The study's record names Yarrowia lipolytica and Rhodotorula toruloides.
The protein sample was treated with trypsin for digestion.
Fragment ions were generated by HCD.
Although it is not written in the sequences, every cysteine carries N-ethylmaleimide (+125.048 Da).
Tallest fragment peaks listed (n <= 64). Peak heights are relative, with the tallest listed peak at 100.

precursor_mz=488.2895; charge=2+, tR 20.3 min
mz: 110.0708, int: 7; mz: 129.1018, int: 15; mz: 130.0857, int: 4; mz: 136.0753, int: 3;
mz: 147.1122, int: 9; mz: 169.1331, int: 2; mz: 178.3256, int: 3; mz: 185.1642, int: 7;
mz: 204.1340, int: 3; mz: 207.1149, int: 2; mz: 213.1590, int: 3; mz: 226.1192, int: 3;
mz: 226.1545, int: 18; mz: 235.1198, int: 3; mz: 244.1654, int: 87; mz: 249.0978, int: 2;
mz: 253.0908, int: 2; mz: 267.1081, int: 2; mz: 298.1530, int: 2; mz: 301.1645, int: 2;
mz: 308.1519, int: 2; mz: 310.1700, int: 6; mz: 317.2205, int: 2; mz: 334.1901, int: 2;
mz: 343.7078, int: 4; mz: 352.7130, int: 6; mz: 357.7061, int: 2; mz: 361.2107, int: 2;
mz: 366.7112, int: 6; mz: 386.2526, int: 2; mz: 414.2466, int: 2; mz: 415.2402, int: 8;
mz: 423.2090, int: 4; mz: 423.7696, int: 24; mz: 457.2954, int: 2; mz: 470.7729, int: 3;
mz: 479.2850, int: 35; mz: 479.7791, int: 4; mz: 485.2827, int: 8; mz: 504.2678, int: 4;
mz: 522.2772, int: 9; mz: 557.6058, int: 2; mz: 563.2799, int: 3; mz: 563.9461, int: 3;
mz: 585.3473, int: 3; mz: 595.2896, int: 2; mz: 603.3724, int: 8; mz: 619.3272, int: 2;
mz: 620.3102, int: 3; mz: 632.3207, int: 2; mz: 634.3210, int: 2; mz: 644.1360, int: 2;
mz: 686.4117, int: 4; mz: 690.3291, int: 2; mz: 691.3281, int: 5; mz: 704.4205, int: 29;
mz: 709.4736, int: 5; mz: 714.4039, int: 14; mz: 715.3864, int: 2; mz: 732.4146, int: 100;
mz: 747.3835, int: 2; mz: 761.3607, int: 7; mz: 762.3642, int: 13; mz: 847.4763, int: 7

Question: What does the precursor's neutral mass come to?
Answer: It comes to 974.564 Da, via (m/z − 1.00728) × 2.

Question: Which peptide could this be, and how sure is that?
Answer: EHRVPIPK (prob. 0.99)

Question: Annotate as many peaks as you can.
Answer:
- y(1), 147.1122
- y(2), 244.1654
- y(6), 709.4736
- y(7)++, 423.7696
- b(2), 267.1081
- b(3), 423.2090
- b(4), 522.2772
- b(5), 619.3272
- b(5)++, 310.1700
- b(6), 732.4146
- b(6)++, 366.7112
- b(7)++, 415.2402
- y(1)-H2O, 129.1018
- y(1)-NH3, 130.0857
- y(2)-H2O, 226.1545
- b(2)-H2O, 249.0978
- b(4)-H2O, 504.2678
- b(5)-H2O++, 301.1645
- b(6)-H2O, 714.4039
- b(6)-NH3, 715.3864
- b(6)-H2O++, 357.7061
- a(6), 704.4205
- precursor-H2O++, 479.2850
- precursor-NH3++, 479.7791
- Imm-H, 110.0708

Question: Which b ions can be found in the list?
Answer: b2, b3, b4, b5, b6 and b7.

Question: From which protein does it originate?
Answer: Pre-mRNA-splicing factor RSE1 (Rt10032_c08g3614, A0A511KGV0, Rhodotorula toruloides), residues 293 to 300 (not unique: other genes encoding it, 3).